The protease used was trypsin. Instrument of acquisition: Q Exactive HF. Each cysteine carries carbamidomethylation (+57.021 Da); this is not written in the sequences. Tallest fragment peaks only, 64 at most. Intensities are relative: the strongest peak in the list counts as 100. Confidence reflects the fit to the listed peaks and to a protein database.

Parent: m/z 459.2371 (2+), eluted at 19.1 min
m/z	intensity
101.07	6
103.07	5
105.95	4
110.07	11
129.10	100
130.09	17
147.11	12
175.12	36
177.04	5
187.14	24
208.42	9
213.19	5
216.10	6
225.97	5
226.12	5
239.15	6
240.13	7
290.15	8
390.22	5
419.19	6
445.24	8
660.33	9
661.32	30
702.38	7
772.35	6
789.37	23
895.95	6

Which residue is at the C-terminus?
The residue is arginine (R).

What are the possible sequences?
KQEIEDR
Assignment confidence: 99%
Alternatives: nothing close

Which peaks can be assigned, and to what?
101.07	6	Imm-Q
103.07	5	?
105.95	4	?
110.07	11	?
129.10	100	?
130.09	17	?
147.11	12	?
175.12	36	y(1)
177.04	5	?
187.14	24	?
208.42	9	?
213.19	5	?
216.10	6	?
225.97	5	?
226.12	5	?
239.15	6	b(2)-18
240.13	7	b(2)-17
290.15	8	y(2)
390.22	5	?
419.19	6	y(3)
445.24	8	?
660.33	9	?
661.32	30	y(5)
702.38	7	?
772.35	6	y(6)-17
789.37	23	y(6)
895.95	6	?

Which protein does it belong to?
Nesprin-2 (SYNE2, Q8WXH0), residues 5909 to 5915 (not unique: other genes encoding it, 1).

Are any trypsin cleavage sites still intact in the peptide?
It contains 1, located after K1.

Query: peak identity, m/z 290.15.
m/z 290.15 is due to y(2), that is, the last 2 residues (DR), charge 1+.

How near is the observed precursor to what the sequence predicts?
m/z calculated: 459.2380. Resulting error: -1.9 ppm.